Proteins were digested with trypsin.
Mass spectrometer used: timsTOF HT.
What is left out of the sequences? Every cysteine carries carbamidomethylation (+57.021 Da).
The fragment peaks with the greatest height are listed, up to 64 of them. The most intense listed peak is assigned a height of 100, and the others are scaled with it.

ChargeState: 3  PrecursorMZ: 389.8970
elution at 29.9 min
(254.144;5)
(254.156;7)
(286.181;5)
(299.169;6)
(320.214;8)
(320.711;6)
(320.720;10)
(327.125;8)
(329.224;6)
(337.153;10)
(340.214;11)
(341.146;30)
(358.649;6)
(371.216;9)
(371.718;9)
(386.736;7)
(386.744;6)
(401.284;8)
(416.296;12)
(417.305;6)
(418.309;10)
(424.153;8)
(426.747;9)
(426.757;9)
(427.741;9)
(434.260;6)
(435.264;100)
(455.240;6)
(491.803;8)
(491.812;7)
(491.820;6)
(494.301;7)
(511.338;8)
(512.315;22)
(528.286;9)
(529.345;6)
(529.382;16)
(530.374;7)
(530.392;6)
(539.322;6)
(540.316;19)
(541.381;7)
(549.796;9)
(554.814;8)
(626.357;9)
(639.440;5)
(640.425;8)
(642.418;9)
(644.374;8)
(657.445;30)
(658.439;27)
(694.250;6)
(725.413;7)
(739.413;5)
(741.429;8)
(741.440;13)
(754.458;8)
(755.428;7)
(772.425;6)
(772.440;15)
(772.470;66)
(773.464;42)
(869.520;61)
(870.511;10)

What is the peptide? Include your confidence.
ANIPDQIIRK [99%]

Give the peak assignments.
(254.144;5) unassigned
(254.156;7) unassigned
(286.181;5) unassigned
(299.169;6) b3
(320.214;8) unassigned
(320.711;6) y5-NH3 2+
(320.720;10) unassigned
(327.125;8) unassigned
(329.224;6) y5 2+
(337.153;10) unassigned
(340.214;11) unassigned
(341.146;30) int. PDQ
(358.649;6) unassigned
(371.216;9) unassigned
(371.718;9) unassigned
(386.736;7) y6 2+
(386.744;6) unassigned
(401.284;8) unassigned
(416.296;12) y3
(417.305;6) unassigned
(418.309;10) unassigned
(424.153;8) unassigned
(426.747;9) y7-NH3 2+
(426.757;9) unassigned
(427.741;9) unassigned
(434.260;6) unassigned
(435.264;100) y7 2+
(455.240;6) unassigned
(491.803;8) y8 2+
(491.812;7) unassigned
(491.820;6) unassigned
(494.301;7) unassigned
(511.338;8) int. QIIR
(512.315;22) unassigned
(528.286;9) unassigned
(529.345;6) unassigned
(529.382;16) y4
(530.374;7) unassigned
(530.392;6) unassigned
(539.322;6) unassigned
(540.316;19) y9-NH3 2+
(541.381;7) unassigned
(549.796;9) unassigned
(554.814;8) unassigned
(626.357;9) unassigned
(639.440;5) unassigned
(640.425;8) y5-NH3
(642.418;9) unassigned
(644.374;8) unassigned
(657.445;30) y5
(658.439;27) unassigned
(694.250;6) unassigned
(725.413;7) unassigned
(739.413;5) unassigned
(741.429;8) unassigned
(741.440;13) unassigned
(754.458;8) y6-H2O
(755.428;7) y6-NH3
(772.425;6) unassigned
(772.440;15) unassigned
(772.470;66) y6
(773.464;42) unassigned
(869.520;61) y7
(870.511;10) unassigned

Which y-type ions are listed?
y3, y4, y5, y6, y7 and y8.